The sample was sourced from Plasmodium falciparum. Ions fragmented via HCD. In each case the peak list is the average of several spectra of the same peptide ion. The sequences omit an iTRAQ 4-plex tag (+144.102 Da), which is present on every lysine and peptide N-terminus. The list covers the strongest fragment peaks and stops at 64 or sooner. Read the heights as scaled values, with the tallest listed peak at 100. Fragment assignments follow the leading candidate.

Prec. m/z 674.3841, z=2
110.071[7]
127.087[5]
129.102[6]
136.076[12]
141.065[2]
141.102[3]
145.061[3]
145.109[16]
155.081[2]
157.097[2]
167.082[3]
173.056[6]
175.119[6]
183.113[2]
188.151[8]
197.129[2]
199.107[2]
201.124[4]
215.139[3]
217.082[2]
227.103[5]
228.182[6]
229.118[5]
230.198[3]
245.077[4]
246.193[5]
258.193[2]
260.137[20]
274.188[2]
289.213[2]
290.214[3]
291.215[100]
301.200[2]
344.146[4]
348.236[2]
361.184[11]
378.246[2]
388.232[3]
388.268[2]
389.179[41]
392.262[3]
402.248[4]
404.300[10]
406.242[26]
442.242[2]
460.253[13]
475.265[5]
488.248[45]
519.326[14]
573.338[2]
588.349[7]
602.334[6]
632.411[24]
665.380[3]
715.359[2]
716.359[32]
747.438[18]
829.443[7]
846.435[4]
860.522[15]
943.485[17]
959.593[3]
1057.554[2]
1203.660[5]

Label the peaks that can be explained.
291.215 [y1]; 406.242 [y2]; 519.326 [y3]; 632.411 [y4]; 747.438 [y5]; 860.522 [y6]; 959.593 [y7]; 260.137 [b1]; 389.179 [b2]; 488.248 [b3]; 716.359 [b5]; 829.443 [b6]; 1057.554 [b8]; 274.188 [y1-NH3]; 388.232 [y2-H2O]; 361.184 [a2]; 460.253 [a3]; 665.380 [precursor-H2O²⁺]; 201.124 [int. EV-CO]; 229.118 [int. EV]; 145.109 [intact tag]

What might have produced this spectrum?
DEVIDLIDK
Certainty: 99%

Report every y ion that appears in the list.
y1, y2, y3, y4, y5, y6 and y7.

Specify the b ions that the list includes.
b1, b2, b3, b5, b6 and b8.

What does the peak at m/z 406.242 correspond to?
The ion y2 gives the peak at m/z 406.242; it corresponds to the last 2 residues (DK), charge 1+.